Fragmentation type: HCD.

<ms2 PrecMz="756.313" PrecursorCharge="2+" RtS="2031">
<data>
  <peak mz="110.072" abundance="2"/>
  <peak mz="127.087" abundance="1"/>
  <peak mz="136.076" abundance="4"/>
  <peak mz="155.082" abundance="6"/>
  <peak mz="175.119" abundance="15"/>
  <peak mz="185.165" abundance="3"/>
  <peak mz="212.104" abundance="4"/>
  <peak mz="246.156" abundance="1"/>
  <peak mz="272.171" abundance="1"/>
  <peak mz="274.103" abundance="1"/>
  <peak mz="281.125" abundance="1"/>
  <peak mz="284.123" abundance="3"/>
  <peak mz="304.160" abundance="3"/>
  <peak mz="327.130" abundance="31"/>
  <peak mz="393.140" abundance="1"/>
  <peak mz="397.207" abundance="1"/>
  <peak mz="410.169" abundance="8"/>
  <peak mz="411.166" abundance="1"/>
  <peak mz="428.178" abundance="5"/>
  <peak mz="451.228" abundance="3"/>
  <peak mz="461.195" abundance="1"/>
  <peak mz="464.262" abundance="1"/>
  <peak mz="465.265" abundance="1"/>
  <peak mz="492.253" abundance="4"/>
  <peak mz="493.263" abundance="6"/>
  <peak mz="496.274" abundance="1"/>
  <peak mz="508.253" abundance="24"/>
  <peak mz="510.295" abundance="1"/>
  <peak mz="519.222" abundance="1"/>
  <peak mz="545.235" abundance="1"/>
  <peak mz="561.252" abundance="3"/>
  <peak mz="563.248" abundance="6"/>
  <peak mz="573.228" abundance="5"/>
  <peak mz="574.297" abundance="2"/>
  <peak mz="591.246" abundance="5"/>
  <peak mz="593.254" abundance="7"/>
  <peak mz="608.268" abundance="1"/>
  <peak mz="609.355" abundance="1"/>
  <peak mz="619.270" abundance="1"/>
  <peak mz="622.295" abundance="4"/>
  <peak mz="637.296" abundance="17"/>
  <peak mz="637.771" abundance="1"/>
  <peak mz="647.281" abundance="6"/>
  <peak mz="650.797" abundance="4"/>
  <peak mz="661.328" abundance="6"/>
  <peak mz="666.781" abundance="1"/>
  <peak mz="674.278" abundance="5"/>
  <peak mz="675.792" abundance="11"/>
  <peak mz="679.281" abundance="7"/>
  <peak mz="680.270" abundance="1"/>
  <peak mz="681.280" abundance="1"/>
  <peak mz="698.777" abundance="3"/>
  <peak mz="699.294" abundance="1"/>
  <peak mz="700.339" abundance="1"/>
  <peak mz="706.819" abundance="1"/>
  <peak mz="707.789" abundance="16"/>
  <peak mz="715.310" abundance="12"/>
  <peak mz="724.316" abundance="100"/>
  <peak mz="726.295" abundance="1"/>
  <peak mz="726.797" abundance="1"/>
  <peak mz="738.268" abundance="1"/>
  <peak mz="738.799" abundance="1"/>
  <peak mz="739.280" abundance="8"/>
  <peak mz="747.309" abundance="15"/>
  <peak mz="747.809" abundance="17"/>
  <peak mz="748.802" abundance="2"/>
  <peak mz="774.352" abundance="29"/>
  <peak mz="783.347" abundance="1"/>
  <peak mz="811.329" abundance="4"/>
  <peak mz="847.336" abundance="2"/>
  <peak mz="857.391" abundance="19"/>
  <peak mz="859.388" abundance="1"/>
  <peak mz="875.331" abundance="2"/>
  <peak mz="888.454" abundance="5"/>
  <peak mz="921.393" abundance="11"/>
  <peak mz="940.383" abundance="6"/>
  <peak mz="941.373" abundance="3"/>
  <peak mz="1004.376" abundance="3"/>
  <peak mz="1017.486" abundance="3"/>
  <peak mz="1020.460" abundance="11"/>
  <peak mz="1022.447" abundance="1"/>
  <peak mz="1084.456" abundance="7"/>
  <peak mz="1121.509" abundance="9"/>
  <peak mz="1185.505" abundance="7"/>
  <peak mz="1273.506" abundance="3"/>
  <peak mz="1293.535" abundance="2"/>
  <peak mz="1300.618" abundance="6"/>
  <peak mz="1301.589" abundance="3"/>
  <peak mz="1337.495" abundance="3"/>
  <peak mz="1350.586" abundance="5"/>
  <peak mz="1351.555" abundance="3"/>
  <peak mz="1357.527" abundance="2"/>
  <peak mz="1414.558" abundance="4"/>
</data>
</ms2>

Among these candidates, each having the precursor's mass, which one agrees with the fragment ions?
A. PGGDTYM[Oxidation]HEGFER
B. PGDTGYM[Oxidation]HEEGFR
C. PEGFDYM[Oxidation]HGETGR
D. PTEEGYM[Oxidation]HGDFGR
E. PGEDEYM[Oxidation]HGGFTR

A, that is, PGGDTYM[Oxidation]HEGFER.

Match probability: 99%
Peak labels: 175.119 -> y1 | 304.160 -> y2 | 451.228 -> y3 | 508.253 -> y4 | 637.296 -> y5 | 774.352 -> y6 | 921.393 -> y7 | 461.195 -> y7(2+) | 1084.456 -> y8 | 1185.505 -> y9 | 593.254 -> y9(2+) | 1357.527 -> y11 | 679.281 -> y11(2+) | 1414.558 -> y12 | 707.789 -> y12(2+) | 155.082 -> b2 | 212.104 -> b3 | 327.130 -> b4 | 428.178 -> b5 | 591.246 -> b6 | 738.268 -> b7 | 875.331 -> b8 | 1004.376 -> b9 | 1337.495 -> b12 | 857.391 -> y7-64 | 1020.460 -> y8-64 | 1121.509 -> y9-64 | 561.252 -> y9-64(2+) | 647.281 -> y11-64(2+) | 675.792 -> y12-64(2+) | 698.777 -> y12-18(2+) | 410.169 -> b5-18 | 573.228 -> b6-18 | 674.278 -> b7-64 | 940.383 -> b9-64 | 1273.506 -> b12-64 | 127.087 -> a2 | 563.248 -> a6 | 847.336 -> a8 | 724.316 -> parent-64(2+) | 747.309 -> parent-18(2+) | 747.809 -> parent-17(2+) | 274.103 -> int. GDT | 110.072 -> imm(H) | 136.076 -> imm(Y)